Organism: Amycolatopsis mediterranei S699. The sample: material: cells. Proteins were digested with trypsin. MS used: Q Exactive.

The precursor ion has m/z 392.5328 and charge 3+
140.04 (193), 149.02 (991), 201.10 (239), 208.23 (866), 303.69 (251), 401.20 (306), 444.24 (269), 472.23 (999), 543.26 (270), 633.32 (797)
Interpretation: RPM(+15.99)AAPSAGSSK (confidence 90%)
Elemental formula: C47H82N16O17S
Matched intensity: 56%
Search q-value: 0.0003
Neutral mass: 1174.577 Da
Assigned peaks: 201.10 = b3²⁺; 401.20 = b3; 444.24 = a4; 472.23 = b4; 543.26 = b5; 633.32 = y7